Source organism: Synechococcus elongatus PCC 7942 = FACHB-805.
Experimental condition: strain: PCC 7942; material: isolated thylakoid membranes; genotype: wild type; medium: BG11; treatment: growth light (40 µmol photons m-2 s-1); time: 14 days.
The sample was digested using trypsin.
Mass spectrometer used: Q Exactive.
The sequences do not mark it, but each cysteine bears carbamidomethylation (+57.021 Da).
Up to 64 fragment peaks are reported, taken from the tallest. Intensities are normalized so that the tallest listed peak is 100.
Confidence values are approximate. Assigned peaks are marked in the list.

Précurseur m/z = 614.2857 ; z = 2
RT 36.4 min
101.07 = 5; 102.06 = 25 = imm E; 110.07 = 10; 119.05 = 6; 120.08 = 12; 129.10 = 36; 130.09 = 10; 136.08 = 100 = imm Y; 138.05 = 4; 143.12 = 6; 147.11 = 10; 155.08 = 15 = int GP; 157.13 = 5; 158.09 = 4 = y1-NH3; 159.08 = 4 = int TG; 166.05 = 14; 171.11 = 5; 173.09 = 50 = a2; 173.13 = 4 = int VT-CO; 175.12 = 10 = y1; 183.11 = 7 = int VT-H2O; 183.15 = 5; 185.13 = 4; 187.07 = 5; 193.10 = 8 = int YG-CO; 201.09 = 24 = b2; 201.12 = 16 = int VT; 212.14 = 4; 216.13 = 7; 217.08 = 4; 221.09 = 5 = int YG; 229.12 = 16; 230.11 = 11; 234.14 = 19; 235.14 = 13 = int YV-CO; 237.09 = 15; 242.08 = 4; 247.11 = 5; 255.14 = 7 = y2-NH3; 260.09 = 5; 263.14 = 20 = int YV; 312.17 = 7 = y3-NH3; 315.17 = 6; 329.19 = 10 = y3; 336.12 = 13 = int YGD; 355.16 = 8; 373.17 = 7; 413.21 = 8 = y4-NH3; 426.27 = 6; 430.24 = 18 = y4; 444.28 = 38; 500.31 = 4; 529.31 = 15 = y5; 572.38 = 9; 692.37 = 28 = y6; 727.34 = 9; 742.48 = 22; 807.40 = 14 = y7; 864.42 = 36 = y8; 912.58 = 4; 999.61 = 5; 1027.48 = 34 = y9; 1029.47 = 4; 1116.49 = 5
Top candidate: AEYGDYVTGPR
Confidence in the match: 99%
Elemental formula: C54H78N14O19
Monoisotopic mass: 1226.5568 Da
Precursor mass error: +0.1 ppm
Matched intensity: 58%
Cleavages seen: 8 of 10
Peptide ends: one end was not made by the enzyme
Residues the ladder does not order: A1-E2, G9-P10